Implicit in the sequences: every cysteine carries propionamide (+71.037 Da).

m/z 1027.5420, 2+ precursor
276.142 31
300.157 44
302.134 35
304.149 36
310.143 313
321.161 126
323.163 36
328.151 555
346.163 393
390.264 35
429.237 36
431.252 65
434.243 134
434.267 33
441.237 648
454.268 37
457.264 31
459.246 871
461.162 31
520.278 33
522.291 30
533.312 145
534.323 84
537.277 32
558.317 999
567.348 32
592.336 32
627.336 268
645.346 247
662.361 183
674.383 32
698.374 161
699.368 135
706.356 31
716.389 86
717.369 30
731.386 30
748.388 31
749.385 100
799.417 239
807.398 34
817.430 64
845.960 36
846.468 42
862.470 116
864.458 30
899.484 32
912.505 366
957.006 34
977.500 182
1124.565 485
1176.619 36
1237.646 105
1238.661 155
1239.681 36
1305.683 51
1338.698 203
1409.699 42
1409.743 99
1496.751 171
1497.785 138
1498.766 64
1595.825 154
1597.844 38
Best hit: (ac)-TTTLVSATIFDLSEVLCK (prob. 99%)
Modifications: acetylation on the N-terminus; Formula: C91H152N20O31S; Monoisotopic mass: 2053.0653 Da; Precursor error: +2.0 ppm; Cleavages seen: 14 of 17; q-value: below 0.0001; Protein match: mRNA decay activator protein ZFP36L1 (ZFP36L1, Q07352); Organism: Homo sapiens; Neutral mass: 2053.069 Da; Order not shown by the fragments: T1-T3, C17-K18
Fragment ions: {"y2": 321.16, "b3-H2O": 328.15, "b3": 346.16, "int LSEV": 429.24, "a4": 431.25, "y3": 434.24, "b4-H2O": 441.24, "b4": 459.25, "y4": 533.31, "b5": 558.32, "b6-H2O": 627.34, "b6": 645.35, "y5": 662.36, "b7-H2O": 698.37, "b7": 716.39, "y6-H2O": 731.39, "y6": 749.39, "b8-H2O": 799.42, "b8": 817.43, "y15-H2O(2+)": 845.96, "y15-H2O(2+) M+1": 846.47, "y7": 862.47, "b9-H2O": 912.51, "y8": 977.50, "y9": 1124.57, "y10": 1237.65, "b12": 1305.68, "y11": 1338.70, "y12": 1409.74, "y13": 1496.75, "y14": 1595.83}

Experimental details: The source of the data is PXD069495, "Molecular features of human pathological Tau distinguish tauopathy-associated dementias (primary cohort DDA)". Sample organism: Homo sapiens. Experimental condition: material: cerebral cortex; clinical group: Alzheimer disease; extract: sarkosyl-insoluble fraction. The proteins underwent trypsin digestion. Instrument used: timsTOF Pro.